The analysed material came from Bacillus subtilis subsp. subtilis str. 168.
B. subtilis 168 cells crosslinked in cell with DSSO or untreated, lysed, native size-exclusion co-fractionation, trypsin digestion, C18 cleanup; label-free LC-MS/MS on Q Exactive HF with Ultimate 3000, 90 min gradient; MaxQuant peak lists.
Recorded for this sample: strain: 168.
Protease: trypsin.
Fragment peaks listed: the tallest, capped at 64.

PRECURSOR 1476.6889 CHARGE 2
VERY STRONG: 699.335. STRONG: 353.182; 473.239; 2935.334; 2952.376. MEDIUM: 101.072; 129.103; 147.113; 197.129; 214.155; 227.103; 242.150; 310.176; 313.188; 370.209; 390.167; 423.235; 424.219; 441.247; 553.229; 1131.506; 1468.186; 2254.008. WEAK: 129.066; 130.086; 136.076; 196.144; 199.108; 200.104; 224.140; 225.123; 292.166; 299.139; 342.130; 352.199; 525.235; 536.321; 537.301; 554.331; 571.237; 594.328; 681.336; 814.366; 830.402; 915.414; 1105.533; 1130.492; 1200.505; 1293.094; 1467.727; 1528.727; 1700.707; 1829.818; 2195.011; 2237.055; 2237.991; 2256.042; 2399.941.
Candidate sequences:
1. QIQALGFSYDWDREINTTDPEYYK 0.99
Calculated mass: 2951.3614 Da; Precursor mass error: +0.6 ppm; Bonds covered: 13 of 23; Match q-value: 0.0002; Protein match: Leucine--tRNA ligase (leuS, P36430); Neutral mass: 2951.363 Da; Order not fixed by the main ion series: Q1-I2, G6-D10, W11-D12, R13-I15, N16-T17, P20-E21
Peak annotations:
- y5, 699.335
- precursor, 2952.376
- y3, 473.239
- b3-NH3, 353.182
- internal-PEY, 390.167
- y2, 310.176
- internal-PE, 227.103
- b4-NH3, 424.219
- a2, 214.155
- precursor-NH3 2+, 1468.186
- b4, 441.247
- b3, 370.209
- b2, 242.150
- y1-H2O, 129.103
- b4-H2O, 423.235
- y1, 147.113
- internal-PEYY, 553.229
- a1, 101.072
- internal-IQA, 313.188
- b3-H2O, 352.199
- b6-NH3, 594.328
- b2-H2O, 224.140
- y6, 814.366
- y1-NH3, 130.086
- b2-NH3, 225.123
- y14, 1829.818
- immonium Y, 136.076
- y7, 915.414
- y9, 1130.492
- b5-NH3, 537.301
- internal-DPE, 342.130
- internal-PE-CO, 199.108
- y12, 1528.727
- b5, 554.331
- y2-H2O, 292.166
- b10-H2O, 1105.533
- internal-QA, 200.104
- b5-H2O, 536.321